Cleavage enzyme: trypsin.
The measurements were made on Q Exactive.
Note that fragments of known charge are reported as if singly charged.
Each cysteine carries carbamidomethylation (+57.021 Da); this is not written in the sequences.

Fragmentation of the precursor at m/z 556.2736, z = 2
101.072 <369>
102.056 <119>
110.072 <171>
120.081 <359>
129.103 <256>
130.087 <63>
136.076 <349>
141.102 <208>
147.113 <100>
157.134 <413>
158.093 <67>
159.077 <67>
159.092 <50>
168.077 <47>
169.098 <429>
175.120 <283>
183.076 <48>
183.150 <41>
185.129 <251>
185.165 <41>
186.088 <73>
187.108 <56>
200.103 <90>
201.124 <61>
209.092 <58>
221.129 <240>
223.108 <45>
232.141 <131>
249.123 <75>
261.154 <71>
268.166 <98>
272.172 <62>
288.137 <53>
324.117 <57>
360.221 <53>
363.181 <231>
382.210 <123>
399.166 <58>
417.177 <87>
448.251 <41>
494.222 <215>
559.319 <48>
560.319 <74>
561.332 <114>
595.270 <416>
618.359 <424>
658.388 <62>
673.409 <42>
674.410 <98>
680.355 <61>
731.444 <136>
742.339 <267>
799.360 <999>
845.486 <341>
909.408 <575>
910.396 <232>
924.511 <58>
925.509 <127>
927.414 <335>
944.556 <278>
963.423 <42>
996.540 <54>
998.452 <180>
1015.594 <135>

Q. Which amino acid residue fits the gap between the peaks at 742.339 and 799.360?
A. The step is 57.021; glycine (G) has residue mass 57.021 and matches it.

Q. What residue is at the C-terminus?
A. The residue is arginine (R).

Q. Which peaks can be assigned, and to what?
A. 175.120 -> y(1) | 232.141 -> y(2) | 363.181 -> y(3) | 494.222 -> y(4) | 595.270 -> y(5) | 742.339 -> y(6) | 799.360 -> y(7) | 927.414 -> y(8) | 998.452 -> y(9) | 185.129 -> b(2) | 158.093 -> y(1)-NH3 | 909.408 -> y(8)-H2O | 910.396 -> y(8)-NH3 | 157.134 -> a(2) | 186.088 -> internal-QG | 200.103 -> internal-AQ | 221.129 -> internal-FT-CO | 249.123 -> internal-FT | 101.072 -> imm(Q) | 120.081 -> imm(F)

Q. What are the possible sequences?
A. LAQGFTMMGR
ID confidence: 99%
Could also be: n/a

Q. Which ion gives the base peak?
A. At m/z 799.360: y(7), corresponding to the last 7 residues (GFTMMGR), charge 1+.

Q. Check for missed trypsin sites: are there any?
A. No site was missed.

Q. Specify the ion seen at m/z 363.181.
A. m/z 363.181 is due to y(3), that is, the last 3 residues (MGR), charge 1+.

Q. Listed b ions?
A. b2.